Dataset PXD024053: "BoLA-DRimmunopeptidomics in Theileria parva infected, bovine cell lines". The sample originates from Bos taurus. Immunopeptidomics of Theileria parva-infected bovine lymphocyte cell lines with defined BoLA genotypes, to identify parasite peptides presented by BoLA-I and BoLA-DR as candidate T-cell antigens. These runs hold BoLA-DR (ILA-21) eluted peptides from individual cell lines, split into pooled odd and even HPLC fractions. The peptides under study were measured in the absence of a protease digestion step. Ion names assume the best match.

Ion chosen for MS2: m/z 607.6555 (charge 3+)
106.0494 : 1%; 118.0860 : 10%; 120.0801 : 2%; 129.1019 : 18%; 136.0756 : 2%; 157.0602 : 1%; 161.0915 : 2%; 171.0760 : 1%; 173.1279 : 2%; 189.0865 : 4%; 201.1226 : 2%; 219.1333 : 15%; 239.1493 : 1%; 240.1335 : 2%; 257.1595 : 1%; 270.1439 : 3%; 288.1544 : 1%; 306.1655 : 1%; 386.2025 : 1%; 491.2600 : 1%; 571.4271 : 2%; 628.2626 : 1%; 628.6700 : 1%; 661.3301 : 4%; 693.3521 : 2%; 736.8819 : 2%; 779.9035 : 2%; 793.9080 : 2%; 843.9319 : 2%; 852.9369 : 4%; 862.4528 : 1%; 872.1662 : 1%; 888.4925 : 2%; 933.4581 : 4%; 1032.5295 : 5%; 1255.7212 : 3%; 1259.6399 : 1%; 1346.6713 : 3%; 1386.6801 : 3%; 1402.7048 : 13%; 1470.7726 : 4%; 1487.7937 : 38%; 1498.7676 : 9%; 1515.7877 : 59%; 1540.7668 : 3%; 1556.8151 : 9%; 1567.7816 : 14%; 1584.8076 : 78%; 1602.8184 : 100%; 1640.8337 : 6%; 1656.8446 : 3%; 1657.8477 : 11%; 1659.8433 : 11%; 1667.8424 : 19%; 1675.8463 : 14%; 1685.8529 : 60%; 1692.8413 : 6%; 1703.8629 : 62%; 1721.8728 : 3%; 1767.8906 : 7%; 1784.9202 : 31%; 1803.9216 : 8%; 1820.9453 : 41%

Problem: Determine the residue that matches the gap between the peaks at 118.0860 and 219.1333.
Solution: With a residue mass of 101.0477, threonine (T) matches the gap of 101.0473.

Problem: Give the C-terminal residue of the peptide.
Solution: That is valine (V).

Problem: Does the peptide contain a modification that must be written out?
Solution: No, there is none to report.

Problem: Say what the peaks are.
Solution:
- 118.0860: y1 +V
- 219.1333: y2 +T
- 306.1655: y3 +S
- 933.4581: y9
- 1032.5295: y10 +V
- 1692.8413: y15
- 257.1595: b2 +KQ
- 386.2025: b3 +E
- 661.3301: b5 +QF
- 888.4925: b7 +KV
- 1402.7048: b12
- 1515.7877: b13 +L
- 1602.8184: b14 +S
- 1703.8629: b15 +T
- 201.1226: y2-H2O
- 288.1544: y3-H2O
- 239.1493: b2-H2O
- 240.1335: b2-NH3
- 120.0801: b2-H2O++
- 1498.7676: b13-NH3
- 1584.8076: b14-H2O
- 1685.8529: b15-H2O
- 843.9319: b15-NH3++
- 1487.7937: a13
- 1820.9453: precursor
- 161.0915: int ST-CO
- 171.0760: int ST-H2O
- 189.0865: int ST

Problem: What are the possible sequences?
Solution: KQEQFKVDREGGLSTV, 99%